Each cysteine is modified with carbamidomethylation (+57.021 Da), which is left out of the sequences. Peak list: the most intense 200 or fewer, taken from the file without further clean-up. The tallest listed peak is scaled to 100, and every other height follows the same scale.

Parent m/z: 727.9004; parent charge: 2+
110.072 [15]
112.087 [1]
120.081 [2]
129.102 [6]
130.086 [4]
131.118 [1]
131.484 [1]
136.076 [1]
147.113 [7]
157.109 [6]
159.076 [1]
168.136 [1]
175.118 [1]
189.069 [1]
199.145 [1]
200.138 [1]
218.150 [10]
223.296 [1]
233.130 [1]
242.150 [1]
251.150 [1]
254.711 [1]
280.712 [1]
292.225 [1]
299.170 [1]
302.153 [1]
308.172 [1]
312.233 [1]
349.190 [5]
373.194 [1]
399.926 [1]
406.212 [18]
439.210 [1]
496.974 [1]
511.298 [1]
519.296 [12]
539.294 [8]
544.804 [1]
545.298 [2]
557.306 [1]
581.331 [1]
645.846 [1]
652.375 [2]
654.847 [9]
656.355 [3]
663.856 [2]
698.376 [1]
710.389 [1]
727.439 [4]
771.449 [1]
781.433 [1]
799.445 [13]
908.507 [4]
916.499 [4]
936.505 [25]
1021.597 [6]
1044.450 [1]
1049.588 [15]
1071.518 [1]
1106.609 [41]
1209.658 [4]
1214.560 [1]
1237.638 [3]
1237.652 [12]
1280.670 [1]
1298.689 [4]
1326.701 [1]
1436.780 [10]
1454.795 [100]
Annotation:
mz,ion
110.072,H immonium
112.087,R-NH3 immonium
120.081,F immonium
129.102,y1-H2O
130.086,y1-NH3
147.113,y1
189.069,GM internal
200.138,y2-H2O
218.150,y2
251.150,HL internal
302.153,LGM internal
308.172,HLG internal
349.190,y3
406.212,y4
439.210,HLGM internal
511.298,a5
519.296,y5
539.294,b5
544.804,b10-H2O²⁺
545.298,b10-NH3²⁺
645.846,b12-H2O²⁺
652.375,b6
654.847,b12²⁺
656.355,y6
771.449,a7
781.433,b7-H2O
799.445,b7
908.507,a8
916.499,y8
936.505,b8
1021.597,a9
1049.588,b9
1106.609,b10
1209.658,a11
1237.652,b11
1280.670,y12-H2O
1298.689,y12
1454.795,precursor
Interpretation: RPLGDIFHLGMAK
Match probability: 0.99
Modified residues: none | Precursor error: -0.1 ppm | Matched intensity: 88% | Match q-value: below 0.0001 | Protein match: Uncharacterized protein (NVIE_013660, A0A060HJZ5) | Species: Nitrososphaera viennensis | Residues the ladder does not order: P2-D5

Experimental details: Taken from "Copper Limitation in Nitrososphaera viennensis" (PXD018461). The sample analysed here came from Nitrososphaera viennensis EN76. Sample details: strain: EN76; material: cells; treatment: copper limitation (TETA chelator); time: 13 days; extract: TRIzol protein extract. Peptides were generated by digestion with trypsin. Instrument = Q Exactive Plus. The peak lists were processed by MaxQuant, which moves fragments of known charge to their 1+ m/z.